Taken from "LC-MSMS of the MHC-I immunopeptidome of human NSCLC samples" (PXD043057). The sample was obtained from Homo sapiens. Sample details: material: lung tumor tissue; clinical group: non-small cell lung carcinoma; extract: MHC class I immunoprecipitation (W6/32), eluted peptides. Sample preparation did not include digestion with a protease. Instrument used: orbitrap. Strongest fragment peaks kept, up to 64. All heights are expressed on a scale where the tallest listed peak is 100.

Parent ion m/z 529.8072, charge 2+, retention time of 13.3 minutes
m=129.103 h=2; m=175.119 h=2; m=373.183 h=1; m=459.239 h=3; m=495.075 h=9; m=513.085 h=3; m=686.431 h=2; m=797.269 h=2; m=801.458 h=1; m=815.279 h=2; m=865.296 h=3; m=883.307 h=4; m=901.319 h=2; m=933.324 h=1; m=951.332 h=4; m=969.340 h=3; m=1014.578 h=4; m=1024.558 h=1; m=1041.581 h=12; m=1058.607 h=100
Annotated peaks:
175.119 → y1
373.183 → b3
686.431 → y6
801.458 → y7
1058.607 → p
Possible peptides:
* TRDKGLVNR [90%]
Modified residues: none
Formula: C43H79N17O14
Theoretical neutral mass: 1057.5992 Da
Error: +0.6 ppm
Intensity explained: 66%
Bond coverage: 3 of 8
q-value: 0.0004
From protein: YLP motif-containing protein 1 (YLPM1, P49750)
Residues: 1031-1039
Taxon: Homo sapiens
Neutral mass: 1057.600 Da